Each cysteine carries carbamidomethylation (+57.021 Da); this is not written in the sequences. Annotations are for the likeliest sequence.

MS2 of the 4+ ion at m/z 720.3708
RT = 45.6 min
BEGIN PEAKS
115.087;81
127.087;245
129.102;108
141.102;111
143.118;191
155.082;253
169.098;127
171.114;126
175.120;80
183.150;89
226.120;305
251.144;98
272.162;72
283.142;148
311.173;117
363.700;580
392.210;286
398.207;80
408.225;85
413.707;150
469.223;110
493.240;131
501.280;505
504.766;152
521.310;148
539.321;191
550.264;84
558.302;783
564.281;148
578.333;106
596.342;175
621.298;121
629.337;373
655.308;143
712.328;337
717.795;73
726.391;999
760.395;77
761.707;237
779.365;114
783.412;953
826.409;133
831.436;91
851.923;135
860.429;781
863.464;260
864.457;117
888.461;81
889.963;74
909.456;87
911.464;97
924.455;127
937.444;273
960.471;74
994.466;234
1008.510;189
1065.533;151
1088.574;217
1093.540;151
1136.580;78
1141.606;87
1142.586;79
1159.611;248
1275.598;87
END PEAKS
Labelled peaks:
127.09	int GP-CO
141.10	int PA-CO
143.12	a2
155.08	int GP
169.10	int PA
171.11	b2
175.12	y1
226.12	int PQ
251.14	y5^2
272.16	b3
283.14	int GPQ
311.17	b4-H2O
363.70	y8^2
392.21	y9^2
398.21	int PGDK
408.23	b5-H2O
493.24	int PP[Oxidation]GPAG
501.28	y5
504.77	y11^2
521.31	b6-H2O
539.32	b6
558.30	y6
578.33	b7-H2O
596.34	b7
629.34	y7
726.39	y8
761.71	y26^3
783.41	y9
851.92	y19-NH3^2
860.43	y19^2
863.46	b10
911.46	y10
924.46	y21^2
1088.57	b13
1093.54	y25^2
1136.58	y13
1141.61	b14-H2O
1159.61	b14
Peptide call: GLTGPIGPP[Oxidation]GPAGAPGDKGEAGPQGPAGPTGAR
Conf.: 70%
Measured neutral mass: 2877.454 Da

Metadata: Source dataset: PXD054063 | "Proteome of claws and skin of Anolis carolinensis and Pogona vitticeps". Species in the dataset: Anolis carolinensis and Pogona vitticeps. The sample: material: back skin. Proteins were proteolysed with trypsin. The measurements used Orbitrap Exploris 480 as the mass spectrometer and HCD for fragmentation.